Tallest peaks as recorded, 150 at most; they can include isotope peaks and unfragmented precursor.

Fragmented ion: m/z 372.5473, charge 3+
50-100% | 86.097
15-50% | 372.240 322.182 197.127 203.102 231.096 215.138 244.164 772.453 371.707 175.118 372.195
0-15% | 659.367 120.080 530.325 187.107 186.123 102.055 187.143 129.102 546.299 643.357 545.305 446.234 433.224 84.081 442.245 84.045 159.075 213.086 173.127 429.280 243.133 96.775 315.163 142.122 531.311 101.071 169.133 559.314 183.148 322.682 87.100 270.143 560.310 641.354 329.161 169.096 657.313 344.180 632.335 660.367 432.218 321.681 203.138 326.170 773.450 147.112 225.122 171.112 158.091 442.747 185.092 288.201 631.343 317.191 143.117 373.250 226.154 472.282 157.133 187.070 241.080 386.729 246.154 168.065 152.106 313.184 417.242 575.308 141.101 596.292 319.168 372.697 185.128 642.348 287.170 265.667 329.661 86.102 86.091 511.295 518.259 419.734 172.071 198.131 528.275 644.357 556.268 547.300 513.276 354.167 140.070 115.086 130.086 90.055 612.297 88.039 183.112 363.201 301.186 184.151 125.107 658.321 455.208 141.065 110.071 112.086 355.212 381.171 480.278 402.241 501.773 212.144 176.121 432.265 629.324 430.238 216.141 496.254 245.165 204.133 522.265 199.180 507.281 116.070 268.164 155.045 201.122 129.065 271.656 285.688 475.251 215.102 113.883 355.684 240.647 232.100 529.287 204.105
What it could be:
1. LTELETK[+57.0215]PK: leaning
Interpreted peaks: 86.097 [imm. L/I] | 197.127 [b2-H2O] | 215.138 [b2] | 244.164 [y2] | 772.453 [y6] | 659.367 [y5] | 530.325 [y4] | 102.055 [imm. E] | 187.143 [a2] | 129.102 [y1-H2O] | 84.081 [imm. K-NH3] | 442.245 [y7-H2O^2] | 84.045 [imm. E-H2O] | 429.280 [y3] | 87.100 [imm. L/I M+1] | 641.354 [y5-H2O] | 344.180 [b3] | 660.367 [y5 M+1] | 326.170 [b3-H2O] | 773.450 [y6 M+1] | 147.112 [y1] | 442.747 [y7-H2O^2 M+1] | 226.154 [y2-H2O] | 386.729 [y6^2] | 642.348 [y5-NH3] | 265.667 [y4^2] | 198.131 [b2-H2O M+1] | 130.086 [y1-NH3] | 501.773 [y8^2] | 216.141 [b2 M+1] | 245.165 [y2 M+1]

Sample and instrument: Protease for the digest: trypsin. Instrument: Q Exactive; fragmentation: HCD.